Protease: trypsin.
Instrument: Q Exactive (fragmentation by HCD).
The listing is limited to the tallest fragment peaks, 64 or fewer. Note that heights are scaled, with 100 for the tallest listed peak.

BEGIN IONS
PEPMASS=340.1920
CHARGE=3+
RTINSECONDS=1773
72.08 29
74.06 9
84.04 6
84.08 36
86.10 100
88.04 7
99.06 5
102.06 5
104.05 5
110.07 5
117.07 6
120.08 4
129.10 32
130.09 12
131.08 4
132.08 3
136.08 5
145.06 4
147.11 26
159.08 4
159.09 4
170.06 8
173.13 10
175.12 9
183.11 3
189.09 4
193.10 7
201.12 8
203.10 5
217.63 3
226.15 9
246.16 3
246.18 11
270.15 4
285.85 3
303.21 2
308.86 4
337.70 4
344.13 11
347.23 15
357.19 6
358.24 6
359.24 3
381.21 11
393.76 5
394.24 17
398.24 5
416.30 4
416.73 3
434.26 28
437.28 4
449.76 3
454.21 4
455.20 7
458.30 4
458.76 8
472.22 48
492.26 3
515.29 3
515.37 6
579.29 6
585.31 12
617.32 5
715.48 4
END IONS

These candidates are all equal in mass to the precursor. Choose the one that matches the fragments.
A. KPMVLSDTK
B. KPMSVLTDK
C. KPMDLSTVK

Choose C, KPMDLSTVK. Matched b and y ions stand at 4 for A, 4 for B and 10 for C.

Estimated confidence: 0.99
Ion assignments: 147.11 -> y1 +K; 74.06 -> y1^2; 246.18 -> y2 +V; 347.23 -> y3 +T; 434.26 -> y4 +S; 217.63 -> y4^2; 226.15 -> b2 +KP; 357.19 -> b3 +M; 472.22 -> b4 +D; 585.31 -> b5 +L; 129.10 -> y1-H2O; 130.09 -> y1-NH3; 454.21 -> b4-H2O; 455.20 -> b4-NH3; 173.13 -> internal-LS-CO; 183.11 -> internal-LS-H2O; 189.09 -> internal-ST; 201.12 -> internal-LS; 344.13 -> internal-PMD; 72.08 -> imm. V; 84.08 -> imm. K-NH3; 86.10 -> imm. L/I; 88.04 -> imm. D; 104.05 -> imm. M